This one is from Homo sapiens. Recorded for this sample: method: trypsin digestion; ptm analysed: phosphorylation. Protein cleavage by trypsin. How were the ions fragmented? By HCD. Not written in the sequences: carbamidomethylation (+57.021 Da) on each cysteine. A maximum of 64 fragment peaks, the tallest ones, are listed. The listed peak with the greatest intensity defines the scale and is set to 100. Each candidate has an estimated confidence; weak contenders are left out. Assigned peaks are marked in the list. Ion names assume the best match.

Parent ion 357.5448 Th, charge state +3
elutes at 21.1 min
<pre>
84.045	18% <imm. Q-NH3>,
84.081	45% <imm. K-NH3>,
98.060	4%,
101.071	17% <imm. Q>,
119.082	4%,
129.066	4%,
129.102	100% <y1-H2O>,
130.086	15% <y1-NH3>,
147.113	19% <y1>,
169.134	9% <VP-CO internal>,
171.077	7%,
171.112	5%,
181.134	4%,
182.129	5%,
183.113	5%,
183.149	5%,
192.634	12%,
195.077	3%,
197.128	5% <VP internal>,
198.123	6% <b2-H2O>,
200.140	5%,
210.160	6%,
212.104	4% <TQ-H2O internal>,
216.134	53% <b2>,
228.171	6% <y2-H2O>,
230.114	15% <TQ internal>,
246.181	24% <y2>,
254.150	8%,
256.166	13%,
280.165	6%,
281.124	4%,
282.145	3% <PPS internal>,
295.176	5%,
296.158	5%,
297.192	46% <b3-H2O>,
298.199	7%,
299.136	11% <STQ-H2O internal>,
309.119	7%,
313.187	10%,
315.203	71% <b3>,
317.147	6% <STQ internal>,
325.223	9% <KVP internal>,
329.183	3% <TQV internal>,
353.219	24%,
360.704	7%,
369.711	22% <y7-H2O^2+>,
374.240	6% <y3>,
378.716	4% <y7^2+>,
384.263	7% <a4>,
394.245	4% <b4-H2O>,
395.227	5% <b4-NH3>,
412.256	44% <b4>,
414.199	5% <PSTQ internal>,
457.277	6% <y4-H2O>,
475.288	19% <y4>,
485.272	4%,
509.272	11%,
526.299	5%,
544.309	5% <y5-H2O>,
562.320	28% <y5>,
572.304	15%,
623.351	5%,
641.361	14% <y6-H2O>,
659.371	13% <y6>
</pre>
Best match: SKVPPSTQVK - 0.99
Modifications: none
Molecular formula: C47H83N13O15
Calculated monoisotopic mass: 1069.6132 Da
Mass error: -0.5 ppm
Explained intensity: 76%
Protein: Craniofacial development protein 1 (CFDP1, Q9UEE9)
Measured neutral mass: 1069.613 Da